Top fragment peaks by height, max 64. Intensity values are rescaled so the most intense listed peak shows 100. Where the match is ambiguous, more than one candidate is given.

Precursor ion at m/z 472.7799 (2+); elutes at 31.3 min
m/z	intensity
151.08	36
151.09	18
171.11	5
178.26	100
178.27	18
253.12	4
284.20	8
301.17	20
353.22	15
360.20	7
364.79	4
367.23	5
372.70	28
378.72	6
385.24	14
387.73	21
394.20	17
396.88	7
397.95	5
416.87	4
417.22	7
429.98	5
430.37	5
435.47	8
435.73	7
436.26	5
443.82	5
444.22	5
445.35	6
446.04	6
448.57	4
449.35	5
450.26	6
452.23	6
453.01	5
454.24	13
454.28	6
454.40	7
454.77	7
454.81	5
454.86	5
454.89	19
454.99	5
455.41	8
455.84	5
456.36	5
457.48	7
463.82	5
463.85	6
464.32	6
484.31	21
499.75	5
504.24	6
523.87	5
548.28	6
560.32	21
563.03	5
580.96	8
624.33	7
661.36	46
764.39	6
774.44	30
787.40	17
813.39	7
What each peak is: 360.20 y3 +ANR | 560.32 y5 +VT | 661.36 y6 +T | 774.44 y7 +I | 387.73 y7²⁺ | 171.11 b2 +AV | 284.20 b3 +I | 385.24 b4 +T | 484.31 b5 +V | 444.22 y4-NH3 | 378.72 y7-H2O²⁺ | 367.23 b4-H2O
Leading candidate: AVITVTANR - 0.70 / GLITLSRNA - 0.25
The fragments do not clearly separate these candidates.
Measured neutral mass: 943.545 Da

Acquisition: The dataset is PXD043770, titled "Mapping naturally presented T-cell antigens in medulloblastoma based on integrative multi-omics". Sample organism: Homo sapiens. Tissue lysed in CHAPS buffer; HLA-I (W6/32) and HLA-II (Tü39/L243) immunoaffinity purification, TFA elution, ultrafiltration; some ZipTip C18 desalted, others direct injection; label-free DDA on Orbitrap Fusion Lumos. Experimental condition: material: brain tumor tissue; clinical group: medulloblastoma; extract: HLA class I immunoprecipitation (W6/32). These are peptides measured without any protease digest. The measurements used Orbitrap Fusion Lumos as the mass spectrometer and CID for fragmentation.